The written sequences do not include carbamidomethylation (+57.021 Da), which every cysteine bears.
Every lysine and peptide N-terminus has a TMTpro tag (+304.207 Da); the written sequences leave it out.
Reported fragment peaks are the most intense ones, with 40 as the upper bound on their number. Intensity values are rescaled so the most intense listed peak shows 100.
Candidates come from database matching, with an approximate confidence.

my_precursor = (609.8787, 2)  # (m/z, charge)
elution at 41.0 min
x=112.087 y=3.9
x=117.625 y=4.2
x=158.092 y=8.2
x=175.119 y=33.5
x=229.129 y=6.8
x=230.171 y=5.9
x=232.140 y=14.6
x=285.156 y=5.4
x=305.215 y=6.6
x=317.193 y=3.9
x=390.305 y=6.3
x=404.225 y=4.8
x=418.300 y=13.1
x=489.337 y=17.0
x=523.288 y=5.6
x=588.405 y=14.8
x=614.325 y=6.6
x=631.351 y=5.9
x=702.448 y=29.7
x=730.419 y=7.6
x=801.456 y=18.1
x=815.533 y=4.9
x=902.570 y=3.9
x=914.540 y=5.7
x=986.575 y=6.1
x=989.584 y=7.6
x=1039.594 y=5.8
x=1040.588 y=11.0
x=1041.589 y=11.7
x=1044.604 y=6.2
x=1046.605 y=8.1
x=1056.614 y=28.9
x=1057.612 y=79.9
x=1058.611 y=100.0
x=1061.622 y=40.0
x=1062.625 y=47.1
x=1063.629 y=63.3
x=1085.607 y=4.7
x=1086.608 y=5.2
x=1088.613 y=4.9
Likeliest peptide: LAVNISAAR
Confidence: near certain
Molecular formula: C47[13C]7H96N14[15N]2O15
Precursor error: +1.0 ppm
Cleavages seen: 7 of 8
Measured neutral mass: 1217.743 Da
Specificity: one end was not made by the enzyme
Peaks accounted for:
x=112.087 y=3.9 immonium R-NH3
x=117.625 y=4.2 ?
x=158.092 y=8.2 y1-NH3
x=175.119 y=33.5 y1
x=229.129 y=6.8 y2-NH3
x=230.171 y=5.9 ?
x=232.140 y=14.6 ?
x=285.156 y=5.4 AVN internal
x=305.215 y=6.6 cleaved tag
x=317.193 y=3.9 y3
x=390.305 y=6.3 a1
x=404.225 y=4.8 y4
x=418.300 y=13.1 b1
x=489.337 y=17.0 b2
x=523.288 y=5.6 ?
x=588.405 y=14.8 b3
x=614.325 y=6.6 y6-NH3
x=631.351 y=5.9 y6
x=702.448 y=29.7 b4
x=730.419 y=7.6 y7
x=801.456 y=18.1 y8
x=815.533 y=4.9 b5
x=902.570 y=3.9 b6
x=914.540 y=5.7 ?
x=986.575 y=6.1 ?
x=989.584 y=7.6 ?
x=1039.594 y=5.8 ?
x=1040.588 y=11.0 ?
x=1041.589 y=11.7 ?
x=1044.604 y=6.2 ?
x=1046.605 y=8.1 ?
x=1056.614 y=28.9 ?
x=1057.612 y=79.9 ?
x=1058.611 y=100.0 ?
x=1061.622 y=40.0 ?
x=1062.625 y=47.1 ?
x=1063.629 y=63.3 ?
x=1085.607 y=4.7 ?
x=1086.608 y=5.2 ?
x=1088.613 y=4.9 ?

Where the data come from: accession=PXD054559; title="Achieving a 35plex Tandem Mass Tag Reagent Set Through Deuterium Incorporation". Sample: Homo sapiens. Enzyme: trypsin. The technique used to fragment the peptides was HCD.